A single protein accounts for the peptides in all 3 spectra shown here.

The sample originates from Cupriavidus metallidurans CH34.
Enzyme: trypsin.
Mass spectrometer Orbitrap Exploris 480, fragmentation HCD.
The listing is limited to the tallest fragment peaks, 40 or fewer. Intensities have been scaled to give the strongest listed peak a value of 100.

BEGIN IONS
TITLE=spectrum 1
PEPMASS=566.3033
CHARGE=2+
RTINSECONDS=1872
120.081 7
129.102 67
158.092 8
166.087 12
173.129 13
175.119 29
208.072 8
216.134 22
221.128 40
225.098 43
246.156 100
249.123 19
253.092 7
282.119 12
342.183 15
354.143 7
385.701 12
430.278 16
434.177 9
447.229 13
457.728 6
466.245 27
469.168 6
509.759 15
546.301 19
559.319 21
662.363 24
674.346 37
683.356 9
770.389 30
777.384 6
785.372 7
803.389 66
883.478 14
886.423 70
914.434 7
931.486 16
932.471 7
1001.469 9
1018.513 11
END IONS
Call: LSKEDEAALR [confident, 99%]
Labelled peaks:
y7: 803.39
y6: 674.35
y1: 175.12
y8++: 466.25
y5: 559.32
y8: 931.49
y4: 430.28
y9++: 509.76
a2: 173.13
y9: 1018.51
y1-NH3: 158.09
y7-H2O: 785.37
y8-NH3++: 457.73

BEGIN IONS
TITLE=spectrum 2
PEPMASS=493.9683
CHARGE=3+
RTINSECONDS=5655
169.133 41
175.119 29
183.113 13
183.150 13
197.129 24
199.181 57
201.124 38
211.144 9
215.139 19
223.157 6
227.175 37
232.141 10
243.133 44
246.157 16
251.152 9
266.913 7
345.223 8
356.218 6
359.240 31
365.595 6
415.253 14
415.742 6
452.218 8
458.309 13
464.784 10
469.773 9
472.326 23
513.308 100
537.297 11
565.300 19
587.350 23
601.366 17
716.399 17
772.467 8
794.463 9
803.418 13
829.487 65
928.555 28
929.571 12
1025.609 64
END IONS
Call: ILEVPVGK(+57.02)ELLGR [probable, 90%]
Labelled peaks:
y9++: 513.31
y7: 829.49
y9: 1025.61
a2: 199.18
int(LE): 243.13
int(VP-CO): 169.13
b2: 227.18
y1: 175.12
y8: 928.56
int(VP): 197.13
y5: 587.35
int(LE-CO): 215.14
y7++: 415.25
y4: 458.31
y2: 232.14
y8++: 464.78
y6: 772.47
y3: 345.22
b3: 356.22

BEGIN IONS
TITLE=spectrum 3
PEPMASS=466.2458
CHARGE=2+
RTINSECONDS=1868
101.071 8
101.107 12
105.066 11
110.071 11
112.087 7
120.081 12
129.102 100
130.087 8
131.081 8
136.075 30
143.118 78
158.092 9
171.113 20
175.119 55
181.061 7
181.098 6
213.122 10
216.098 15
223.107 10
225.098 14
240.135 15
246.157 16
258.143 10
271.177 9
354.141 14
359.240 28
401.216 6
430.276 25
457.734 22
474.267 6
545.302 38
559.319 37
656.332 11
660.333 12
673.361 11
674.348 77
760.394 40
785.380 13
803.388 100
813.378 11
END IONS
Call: KEDEAALR [confident, 99%]
Labelled peaks:
y7: 803.39
y6: 674.35
y1: 175.12
y5: 559.32
y3: 359.24
y4: 430.28
prec-NH3++: 457.73
b2-H2O: 240.14
y7-H2O: 785.38
a1: 101.11
y6-H2O: 656.33
b2: 258.14
y2-NH3: 271.18
y1-NH3: 158.09
immonium R-NH3: 112.09

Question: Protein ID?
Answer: ATP synthase subunit alpha (atpA, Q1LHK8).

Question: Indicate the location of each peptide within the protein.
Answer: ILEVPVGKELLGR (94-106), LSKEDEAALR (492-501), KEDEAALR (494-501).

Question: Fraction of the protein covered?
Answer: Coverage: 23 of 513 residues, 4%.